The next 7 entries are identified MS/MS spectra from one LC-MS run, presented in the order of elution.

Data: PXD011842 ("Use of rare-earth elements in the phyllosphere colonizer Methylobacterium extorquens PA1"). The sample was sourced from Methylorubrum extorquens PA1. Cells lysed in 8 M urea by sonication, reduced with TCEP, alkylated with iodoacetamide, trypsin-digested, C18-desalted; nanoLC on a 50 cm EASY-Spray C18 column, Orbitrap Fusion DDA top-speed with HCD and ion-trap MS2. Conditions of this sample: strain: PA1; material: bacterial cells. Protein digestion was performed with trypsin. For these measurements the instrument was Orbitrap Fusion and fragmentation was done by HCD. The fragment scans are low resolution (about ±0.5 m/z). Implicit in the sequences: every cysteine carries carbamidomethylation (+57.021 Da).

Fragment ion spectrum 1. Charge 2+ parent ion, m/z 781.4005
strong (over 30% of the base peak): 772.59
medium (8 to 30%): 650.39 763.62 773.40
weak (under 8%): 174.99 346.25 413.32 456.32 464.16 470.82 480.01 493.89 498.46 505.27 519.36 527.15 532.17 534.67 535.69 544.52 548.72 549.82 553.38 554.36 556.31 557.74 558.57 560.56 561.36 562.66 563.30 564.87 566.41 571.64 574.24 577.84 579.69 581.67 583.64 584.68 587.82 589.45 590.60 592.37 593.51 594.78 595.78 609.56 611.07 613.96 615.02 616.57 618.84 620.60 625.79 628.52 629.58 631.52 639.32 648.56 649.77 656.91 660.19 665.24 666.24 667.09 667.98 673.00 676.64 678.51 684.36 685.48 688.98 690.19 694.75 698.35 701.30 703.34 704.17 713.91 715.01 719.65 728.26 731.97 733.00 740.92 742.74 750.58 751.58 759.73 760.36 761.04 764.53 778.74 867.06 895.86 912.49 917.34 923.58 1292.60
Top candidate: IRREEIDGETTSR
Confidence: strong, 95%
Other candidates: none found
Peak annotations: 174.99: y1; 346.25: y3-NH3; 464.16: y4; 650.39: y6; 684.36: b5; 772.59: precursor-H2O++; 912.49: b7; 1292.60: y11

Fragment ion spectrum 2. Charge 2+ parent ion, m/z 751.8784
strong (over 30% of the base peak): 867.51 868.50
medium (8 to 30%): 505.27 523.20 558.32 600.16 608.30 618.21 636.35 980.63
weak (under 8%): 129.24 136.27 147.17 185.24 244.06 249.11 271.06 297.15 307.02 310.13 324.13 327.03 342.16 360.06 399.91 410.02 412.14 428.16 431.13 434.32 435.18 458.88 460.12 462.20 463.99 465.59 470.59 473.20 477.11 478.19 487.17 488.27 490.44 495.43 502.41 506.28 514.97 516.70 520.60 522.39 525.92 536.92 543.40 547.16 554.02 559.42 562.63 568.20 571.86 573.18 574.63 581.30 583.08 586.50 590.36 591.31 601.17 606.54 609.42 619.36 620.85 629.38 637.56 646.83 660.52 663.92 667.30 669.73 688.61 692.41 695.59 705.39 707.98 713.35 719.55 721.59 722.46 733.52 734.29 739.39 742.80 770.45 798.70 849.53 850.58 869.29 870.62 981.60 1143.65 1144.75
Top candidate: GGSSAYIPPDPAKDK
Confidence: very strong, 99%
Other candidates: none found
Peak annotations: 147.17: y1; 271.06: b4-H2O; 342.16: b5-H2O; 505.27: b6-H2O; 506.28: b6-H2O isotope; 523.20: b6; 558.32: y5; 559.42: y5 isotope; 608.30: a7 or y11++; 618.21: b7-H2O; 619.36: b7-H2O isotope; 636.35: b7; 733.52: b8; 770.45: y7; 849.53: y8-H2O; 850.58: y8-H2O isotope; 867.51: y8; 868.50: y8 isotope; 980.63: y9; 981.60: y9 isotope; 1143.65: y10; 1144.75: y10 isotope

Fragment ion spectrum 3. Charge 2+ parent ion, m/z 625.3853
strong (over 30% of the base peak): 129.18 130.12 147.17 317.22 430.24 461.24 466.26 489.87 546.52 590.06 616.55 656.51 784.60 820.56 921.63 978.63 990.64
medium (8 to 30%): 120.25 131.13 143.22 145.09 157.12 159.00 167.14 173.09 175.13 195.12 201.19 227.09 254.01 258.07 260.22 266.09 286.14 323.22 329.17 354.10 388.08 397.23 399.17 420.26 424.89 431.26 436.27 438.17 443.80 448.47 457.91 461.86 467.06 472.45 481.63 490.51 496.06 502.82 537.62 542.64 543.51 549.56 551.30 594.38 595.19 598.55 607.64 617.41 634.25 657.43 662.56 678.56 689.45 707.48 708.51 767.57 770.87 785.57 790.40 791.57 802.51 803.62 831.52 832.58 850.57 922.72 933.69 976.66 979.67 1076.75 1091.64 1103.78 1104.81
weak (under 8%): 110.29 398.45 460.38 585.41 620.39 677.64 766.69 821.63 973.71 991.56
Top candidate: ASLGHQLILGLK
Confidence: very strong, 99%
Other candidates: none found
Peak annotations: 110.29: H immonium; 129.18: y1-H2O; 147.17: y1; 159.00: b2; 260.22: y2; 317.22: y3; 329.17: b4; 430.24: y4; 431.26: y4 isotope; 461.24: y8++; 466.26: b5; 489.87: y9++; 543.51: y5; 546.52: y10++; 590.06: y11++; 594.38: b6; 595.19: b6 isotope; 616.55: precursor-H2O++; 656.51: y6; 657.43: y6 isotope; 689.45: b7-H2O; 707.48: b7; 708.51: b7 isotope; 766.69: y7-H2O; 767.57: y7-NH3; 784.60: y7; 785.57: y7 isotope; 802.51: b8-H2O; 820.56: b8; 821.63: b8 isotope; 921.63: y8; 922.72: y8 isotope; 933.69: b9; 973.71: b10-NH3; 978.63: y9; 979.67: y9 isotope; 990.64: b10; 991.56: b10 isotope; 1091.64: y10; 1103.78: b11

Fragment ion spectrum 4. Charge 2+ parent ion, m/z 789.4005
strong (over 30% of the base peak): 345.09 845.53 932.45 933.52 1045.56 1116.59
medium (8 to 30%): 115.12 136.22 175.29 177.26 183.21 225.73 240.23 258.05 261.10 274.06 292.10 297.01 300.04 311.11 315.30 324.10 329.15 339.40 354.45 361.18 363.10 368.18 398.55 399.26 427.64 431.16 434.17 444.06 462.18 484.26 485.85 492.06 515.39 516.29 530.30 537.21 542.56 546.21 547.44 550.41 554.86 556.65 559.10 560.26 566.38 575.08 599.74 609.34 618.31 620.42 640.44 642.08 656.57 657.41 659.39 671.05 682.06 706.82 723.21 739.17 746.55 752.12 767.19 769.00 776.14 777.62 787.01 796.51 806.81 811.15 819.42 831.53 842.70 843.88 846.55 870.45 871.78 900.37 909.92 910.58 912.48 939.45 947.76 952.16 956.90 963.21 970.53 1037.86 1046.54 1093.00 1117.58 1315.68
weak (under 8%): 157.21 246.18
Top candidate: GFSAVALSGELGQGER
Confidence: very strong, 99%
Other candidates: none found
Peak annotations: 157.21: y1-H2O; 274.06: b3-H2O; 292.10: b3; 345.09: b4-H2O; 361.18: y3; 363.10: b4; 462.18: b5; 546.21: y5; 659.39: y6; 845.53: y8; 846.55: y8 isotope; 932.45: y9; 933.52: y9 isotope; 1045.56: y10; 1046.54: y10 isotope; 1116.59: y11; 1117.58: y11 isotope

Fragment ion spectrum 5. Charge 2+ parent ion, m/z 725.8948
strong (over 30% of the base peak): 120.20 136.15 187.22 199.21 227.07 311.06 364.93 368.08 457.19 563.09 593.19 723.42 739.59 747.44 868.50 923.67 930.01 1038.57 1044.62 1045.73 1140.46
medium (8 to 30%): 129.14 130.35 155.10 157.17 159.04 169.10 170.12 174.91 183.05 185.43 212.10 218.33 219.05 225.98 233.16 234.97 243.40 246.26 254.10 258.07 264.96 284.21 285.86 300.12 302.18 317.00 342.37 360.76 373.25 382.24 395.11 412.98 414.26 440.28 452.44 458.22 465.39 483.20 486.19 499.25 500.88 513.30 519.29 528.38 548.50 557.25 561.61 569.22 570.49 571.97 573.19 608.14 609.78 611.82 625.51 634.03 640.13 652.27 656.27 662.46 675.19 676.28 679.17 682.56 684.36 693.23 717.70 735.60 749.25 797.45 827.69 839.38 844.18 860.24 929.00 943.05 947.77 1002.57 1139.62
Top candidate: LLDADALSSLSFAK
Confidence: very strong, 99%
Other candidates: none found
Peak annotations: 120.20: F immonium; 129.14: y1-H2O; 199.21: a2; 218.33: y2; 227.07: b2; 342.37: b3; 395.11: b4-H2O; 452.44: y4; 528.38: b5; 652.27: y6; 739.59: y7; 868.50: b9-H2O; 923.67: y9; 1038.57: y10

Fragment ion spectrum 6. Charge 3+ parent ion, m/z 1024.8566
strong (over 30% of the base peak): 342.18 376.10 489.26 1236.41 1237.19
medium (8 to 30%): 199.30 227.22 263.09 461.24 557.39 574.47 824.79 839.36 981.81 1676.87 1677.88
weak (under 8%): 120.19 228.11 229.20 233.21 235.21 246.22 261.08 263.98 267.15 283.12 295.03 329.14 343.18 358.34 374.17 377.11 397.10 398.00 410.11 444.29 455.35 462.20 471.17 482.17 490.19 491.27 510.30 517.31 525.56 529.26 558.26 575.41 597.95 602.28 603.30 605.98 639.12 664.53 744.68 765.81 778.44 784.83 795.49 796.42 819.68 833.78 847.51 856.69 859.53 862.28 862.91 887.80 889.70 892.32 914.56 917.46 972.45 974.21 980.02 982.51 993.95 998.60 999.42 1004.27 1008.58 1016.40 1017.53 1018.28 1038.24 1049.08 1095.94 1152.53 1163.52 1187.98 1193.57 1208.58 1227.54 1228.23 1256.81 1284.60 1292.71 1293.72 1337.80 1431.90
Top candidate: LLDFLPANNIEGVPEIESFDDVNRLDK
Confidence: very strong, 99%
Other candidates: none found
Peak annotations: 120.19: F immonium; 199.30: a2; 227.22: b2; 342.18: b3; 461.24: a4; 489.26: b4; 490.19: b4 isotope; 574.47: a5; 602.28: b5; 824.79: y22+++; 839.36: y14++; 981.81: y17++; 998.60: b9; 1038.24: y18++; 1208.58: y10; 1236.41: y22++; 1292.71: y23++; 1676.87: y14

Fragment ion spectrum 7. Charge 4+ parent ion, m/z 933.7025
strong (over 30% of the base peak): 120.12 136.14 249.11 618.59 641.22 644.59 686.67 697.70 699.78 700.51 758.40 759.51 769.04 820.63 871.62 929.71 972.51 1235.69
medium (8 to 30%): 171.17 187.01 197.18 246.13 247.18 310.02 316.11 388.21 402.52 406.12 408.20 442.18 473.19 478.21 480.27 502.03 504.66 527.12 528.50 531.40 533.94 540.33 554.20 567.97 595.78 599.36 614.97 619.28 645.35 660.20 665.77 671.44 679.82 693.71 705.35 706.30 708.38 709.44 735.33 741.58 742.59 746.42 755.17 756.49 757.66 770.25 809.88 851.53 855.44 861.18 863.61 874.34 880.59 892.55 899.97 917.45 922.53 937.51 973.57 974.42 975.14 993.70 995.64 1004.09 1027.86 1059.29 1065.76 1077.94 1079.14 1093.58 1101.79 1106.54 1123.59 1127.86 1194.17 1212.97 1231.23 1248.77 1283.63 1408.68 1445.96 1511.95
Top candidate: LGEADEIAHAVEYLASDEAGFVNGSTLTINGGQHFV
Confidence: strong, 90%
Other candidates: none found
Peak annotations: 120.12: F immonium; 136.14: Y immonium; 171.17: b2; 247.18: y2-H2O; 618.59: b12++; 644.59: y6; 699.78: b13++; 756.49: b14++; 758.40: y7; 759.51: y7 isotope; 871.62: y8; 972.51: y9; 973.57: y9 isotope; 1106.54: b11; 1235.69: b12; 1511.95: b14